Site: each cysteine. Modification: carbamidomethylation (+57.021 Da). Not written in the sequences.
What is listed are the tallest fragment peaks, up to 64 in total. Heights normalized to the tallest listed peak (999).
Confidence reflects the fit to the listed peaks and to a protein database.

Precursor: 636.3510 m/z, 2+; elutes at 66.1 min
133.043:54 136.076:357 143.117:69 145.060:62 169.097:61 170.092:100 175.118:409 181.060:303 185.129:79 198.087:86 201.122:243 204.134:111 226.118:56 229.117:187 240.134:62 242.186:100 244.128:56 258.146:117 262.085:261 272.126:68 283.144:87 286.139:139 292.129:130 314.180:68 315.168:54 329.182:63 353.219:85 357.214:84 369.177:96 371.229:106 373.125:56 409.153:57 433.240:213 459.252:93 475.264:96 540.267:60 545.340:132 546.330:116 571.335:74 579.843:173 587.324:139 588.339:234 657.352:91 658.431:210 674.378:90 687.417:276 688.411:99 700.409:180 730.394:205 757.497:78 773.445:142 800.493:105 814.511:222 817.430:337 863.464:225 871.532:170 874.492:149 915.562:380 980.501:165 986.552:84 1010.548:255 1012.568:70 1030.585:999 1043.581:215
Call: VEGDALVIGAATR, 99%
Modified residues: none
Calculated mass: 1270.6881 Da
Mass error: -0.5 ppm
Cleavages seen: 8 of 12
Source protein: Carbon-monoxide dehydrogenase (Acceptor) (coxM, Q1LRH7)
Taxon: Cupriavidus metallidurans
Observed mass: 1270.687 Da
Order taken from the database: V1-E2, G9-T12
Peak labels:
175.118 y1
475.264 y5
588.339 y6
687.417 y7
800.493 y8
871.532 y9
986.552 y10
1043.581 y11
229.117 b2
286.139 b3
201.122 a2
258.146 a3
226.118 internal AAT-18
244.128 internal AAT

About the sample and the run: Sample source (organism): Cupriavidus metallidurans CH34. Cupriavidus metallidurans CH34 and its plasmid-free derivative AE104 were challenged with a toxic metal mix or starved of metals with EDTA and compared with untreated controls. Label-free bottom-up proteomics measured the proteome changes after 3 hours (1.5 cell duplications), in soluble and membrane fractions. Experimental condition: medium: Tris-buffered mineral salt medium with sodium gluconate. The sample was digested using trypsin. MS/MS on Orbitrap Exploris 480, fragmentation by HCD.